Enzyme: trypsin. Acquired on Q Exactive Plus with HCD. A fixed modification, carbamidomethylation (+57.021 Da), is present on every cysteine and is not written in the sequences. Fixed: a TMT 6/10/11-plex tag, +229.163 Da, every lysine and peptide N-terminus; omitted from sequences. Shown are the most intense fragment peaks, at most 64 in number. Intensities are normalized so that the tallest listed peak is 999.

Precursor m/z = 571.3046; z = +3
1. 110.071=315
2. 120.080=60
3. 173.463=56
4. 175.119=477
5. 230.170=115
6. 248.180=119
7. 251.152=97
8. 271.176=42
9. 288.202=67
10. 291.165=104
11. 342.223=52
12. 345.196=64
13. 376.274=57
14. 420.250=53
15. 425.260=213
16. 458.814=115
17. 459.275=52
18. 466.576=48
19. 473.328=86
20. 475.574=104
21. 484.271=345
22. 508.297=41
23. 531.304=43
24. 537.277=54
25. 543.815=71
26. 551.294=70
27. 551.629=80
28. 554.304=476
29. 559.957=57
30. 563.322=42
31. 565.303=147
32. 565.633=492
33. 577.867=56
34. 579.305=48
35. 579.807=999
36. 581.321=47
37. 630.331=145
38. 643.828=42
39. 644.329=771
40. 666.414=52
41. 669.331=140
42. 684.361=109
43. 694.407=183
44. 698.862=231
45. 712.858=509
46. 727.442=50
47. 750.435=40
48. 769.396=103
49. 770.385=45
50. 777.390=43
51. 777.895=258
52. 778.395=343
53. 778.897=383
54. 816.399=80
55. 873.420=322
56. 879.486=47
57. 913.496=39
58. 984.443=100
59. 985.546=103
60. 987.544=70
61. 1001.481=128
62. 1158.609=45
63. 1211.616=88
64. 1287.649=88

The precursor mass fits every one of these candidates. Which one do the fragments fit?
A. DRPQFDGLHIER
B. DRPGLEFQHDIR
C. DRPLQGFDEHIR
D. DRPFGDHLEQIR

Best fit: C
Matching the b and y ions to the spectrum gives 9 for A, 8 for B, 19 for C and 8 for D.

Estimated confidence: very strong
Ions assigned: 579.807 = b8++, 644.329 = b9++, 712.858 = b10++, 565.633 = precursor-NH3+++, 175.119 = y1, 554.304 = y4, 484.271 = b2-NH3, 873.420 = y7, 110.071 = immonium H, 425.260 = y3, 694.407 = b4-NH3, 565.303 = precursor-H2O+++, 669.331 = y5, 1001.481 = y8, 230.170 = whole tag, 684.361 = y11++, 291.165 = b3-NH3++, 769.396 = b11++, 984.443 = y8-NH3, 251.152 = b2++, 1287.649 = b9, 1211.616 = y10, 816.399 = y6, 288.202 = y2, 345.196 = b1, 120.080 = immonium F, 537.277 = y4-NH3, 420.250 = b5++, 581.321 = b3-NH3, 879.486 = b6-NH3, 1158.609 = b8, 271.176 = y2-NH3